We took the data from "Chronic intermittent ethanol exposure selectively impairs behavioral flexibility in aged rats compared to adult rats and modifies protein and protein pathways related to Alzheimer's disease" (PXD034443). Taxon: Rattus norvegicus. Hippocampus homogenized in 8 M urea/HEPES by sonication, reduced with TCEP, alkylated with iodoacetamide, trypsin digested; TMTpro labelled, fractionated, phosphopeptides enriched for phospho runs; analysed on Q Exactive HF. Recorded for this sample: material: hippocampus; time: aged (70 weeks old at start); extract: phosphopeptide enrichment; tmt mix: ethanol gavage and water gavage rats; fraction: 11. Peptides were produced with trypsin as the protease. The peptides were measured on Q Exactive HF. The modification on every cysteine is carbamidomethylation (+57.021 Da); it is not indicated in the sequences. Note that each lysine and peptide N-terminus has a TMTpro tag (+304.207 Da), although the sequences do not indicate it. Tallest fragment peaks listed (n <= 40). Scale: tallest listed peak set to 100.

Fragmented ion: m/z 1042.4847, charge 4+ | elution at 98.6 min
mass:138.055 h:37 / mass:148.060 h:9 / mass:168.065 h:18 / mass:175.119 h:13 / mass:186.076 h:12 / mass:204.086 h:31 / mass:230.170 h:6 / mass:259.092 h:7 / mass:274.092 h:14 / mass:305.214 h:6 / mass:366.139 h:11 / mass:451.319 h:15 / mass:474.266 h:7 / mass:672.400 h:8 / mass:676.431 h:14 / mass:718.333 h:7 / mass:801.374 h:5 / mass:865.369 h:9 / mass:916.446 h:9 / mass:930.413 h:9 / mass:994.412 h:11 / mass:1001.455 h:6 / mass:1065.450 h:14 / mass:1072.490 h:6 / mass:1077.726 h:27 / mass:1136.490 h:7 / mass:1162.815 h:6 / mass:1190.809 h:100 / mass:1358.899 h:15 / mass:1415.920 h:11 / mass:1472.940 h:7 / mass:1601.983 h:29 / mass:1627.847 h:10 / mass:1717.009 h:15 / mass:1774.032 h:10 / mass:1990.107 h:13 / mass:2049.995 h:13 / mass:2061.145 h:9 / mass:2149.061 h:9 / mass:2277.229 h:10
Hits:
1. KLGGLLPAGGEN(+0.98)GS(+79.97)EATDVSDEDEAAEM(+15.99)EDEAVR [probable]
Formula: C156[13C]14H275N40[15N]4O72PS
Monoisotopic mass: 4165.9019 Da
Precursor mass error: +1.9 ppm
Observed mass: 4165.910 Da
Matched peaks:
175.119  y1
305.214  intact tag
474.266  y4
718.333  y6
801.374  y7-CH4SO
865.369  y7
930.413  y8-CH4SO
994.412  y8
1001.455  y9-CH4SO
1065.450  y9
1072.490  y10-CH4SO
1077.726  b5
1136.490  y10
1162.815  a6
1190.809  b6
1358.899  b8
1415.920  b9
1472.940  b10
1601.983  b11
1717.009  b12
1774.032  b13